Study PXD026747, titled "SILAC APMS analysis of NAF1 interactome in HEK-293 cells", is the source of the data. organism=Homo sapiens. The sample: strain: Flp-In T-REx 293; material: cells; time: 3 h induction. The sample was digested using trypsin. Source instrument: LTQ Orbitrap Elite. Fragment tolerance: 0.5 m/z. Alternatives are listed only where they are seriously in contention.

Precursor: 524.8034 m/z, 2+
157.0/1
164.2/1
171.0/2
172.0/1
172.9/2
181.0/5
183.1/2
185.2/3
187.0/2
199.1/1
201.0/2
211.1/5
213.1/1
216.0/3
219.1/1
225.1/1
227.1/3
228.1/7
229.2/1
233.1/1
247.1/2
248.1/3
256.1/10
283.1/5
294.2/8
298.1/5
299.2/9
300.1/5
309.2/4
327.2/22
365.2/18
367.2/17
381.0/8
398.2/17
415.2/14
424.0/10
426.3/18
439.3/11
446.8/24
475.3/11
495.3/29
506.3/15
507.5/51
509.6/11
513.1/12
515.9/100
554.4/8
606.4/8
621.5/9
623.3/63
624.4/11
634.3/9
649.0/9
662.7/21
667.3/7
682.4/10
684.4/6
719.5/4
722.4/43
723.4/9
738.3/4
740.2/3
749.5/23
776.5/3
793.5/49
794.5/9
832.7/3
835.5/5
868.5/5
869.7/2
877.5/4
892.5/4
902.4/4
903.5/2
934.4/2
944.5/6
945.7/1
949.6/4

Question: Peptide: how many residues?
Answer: The peptide is 9 residues long.

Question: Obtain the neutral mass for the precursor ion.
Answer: 1047.592 Da. Working: subtract the proton mass 1.00728 from the m/z, then multiply by 2.

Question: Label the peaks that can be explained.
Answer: 515.9 precursor-H2O 2+ | 623.3 y_4 | 793.5 y_6 | 722.4 y_5 | 495.3 y_3 | 446.8 y_7 2+ | 327.2 b_4 | 426.3 b_5 | 367.2 y_2 | 398.2 a_5 | 475.3 y_8 2+ | 624.4 y_4 iso1 | 682.4 b_7 | 256.1 b_3 | 794.5 y_6 iso1 | 723.4 y_5 iso1 | 299.2 a_4 | 554.4 b_6 | 181.0 y_1 | 868.5 b_8 | 892.5 y_7 | 309.2 b_4-H2O | 949.6 y_8 | 776.5 y_6-NH3 | 869.7 b_8 iso1

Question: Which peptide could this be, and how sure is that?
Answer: VGVAVQQWR[Label:13C(6)]
Certainty: 99%
Lower-ranked matches: -

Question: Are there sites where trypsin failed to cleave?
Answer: Count: 0.